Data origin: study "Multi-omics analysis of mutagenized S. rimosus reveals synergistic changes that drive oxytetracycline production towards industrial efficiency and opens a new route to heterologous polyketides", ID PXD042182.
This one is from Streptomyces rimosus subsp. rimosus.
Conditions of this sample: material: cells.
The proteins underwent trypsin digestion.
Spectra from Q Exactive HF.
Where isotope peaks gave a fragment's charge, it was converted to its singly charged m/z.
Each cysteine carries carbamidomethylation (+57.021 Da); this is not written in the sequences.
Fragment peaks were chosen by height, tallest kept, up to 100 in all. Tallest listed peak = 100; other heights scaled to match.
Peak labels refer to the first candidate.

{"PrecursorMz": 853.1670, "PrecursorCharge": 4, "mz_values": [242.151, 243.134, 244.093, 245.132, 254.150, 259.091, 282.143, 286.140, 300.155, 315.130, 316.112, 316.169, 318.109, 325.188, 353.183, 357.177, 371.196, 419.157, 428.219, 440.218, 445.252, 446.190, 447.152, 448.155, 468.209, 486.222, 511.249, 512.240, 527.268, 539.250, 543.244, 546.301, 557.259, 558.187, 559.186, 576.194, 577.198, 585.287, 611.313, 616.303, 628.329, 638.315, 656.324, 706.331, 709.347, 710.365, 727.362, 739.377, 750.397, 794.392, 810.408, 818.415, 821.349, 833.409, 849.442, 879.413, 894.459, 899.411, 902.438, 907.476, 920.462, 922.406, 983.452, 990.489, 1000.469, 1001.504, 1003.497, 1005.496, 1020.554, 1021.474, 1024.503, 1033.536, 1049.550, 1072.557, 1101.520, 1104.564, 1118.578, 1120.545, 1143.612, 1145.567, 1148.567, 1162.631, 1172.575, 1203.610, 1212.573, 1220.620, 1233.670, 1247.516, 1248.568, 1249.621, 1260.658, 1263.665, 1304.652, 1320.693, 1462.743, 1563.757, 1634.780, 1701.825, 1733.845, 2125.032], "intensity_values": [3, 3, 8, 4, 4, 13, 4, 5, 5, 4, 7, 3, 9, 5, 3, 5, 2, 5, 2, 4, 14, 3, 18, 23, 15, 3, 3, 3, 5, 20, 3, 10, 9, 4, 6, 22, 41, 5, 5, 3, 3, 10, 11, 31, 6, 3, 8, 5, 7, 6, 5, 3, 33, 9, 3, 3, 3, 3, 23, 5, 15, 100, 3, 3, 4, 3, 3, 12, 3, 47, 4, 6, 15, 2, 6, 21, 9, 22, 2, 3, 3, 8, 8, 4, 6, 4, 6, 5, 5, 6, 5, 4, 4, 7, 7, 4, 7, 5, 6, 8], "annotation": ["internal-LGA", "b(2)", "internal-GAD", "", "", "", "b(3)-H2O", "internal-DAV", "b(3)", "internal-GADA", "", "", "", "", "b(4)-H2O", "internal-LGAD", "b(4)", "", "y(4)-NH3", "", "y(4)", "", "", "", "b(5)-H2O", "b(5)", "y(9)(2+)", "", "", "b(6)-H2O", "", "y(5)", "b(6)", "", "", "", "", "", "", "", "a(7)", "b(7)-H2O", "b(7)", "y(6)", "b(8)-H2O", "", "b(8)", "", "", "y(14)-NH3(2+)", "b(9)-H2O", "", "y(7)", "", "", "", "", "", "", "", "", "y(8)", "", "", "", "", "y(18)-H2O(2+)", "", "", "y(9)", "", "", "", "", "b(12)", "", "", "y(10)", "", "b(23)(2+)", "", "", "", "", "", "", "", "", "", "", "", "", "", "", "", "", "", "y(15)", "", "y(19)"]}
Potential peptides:
#1 ELGADAVATSADALTANHPLGWQVVTDCTGNVR: 99%
Mods: only the fixed ones; Theoretical neutral mass: 3408.6368 Da; From protein: 2-deoxy-scyllo-inosamine dehydrogenase (neoA1, A0ABY3YUB6); Residues: 203-235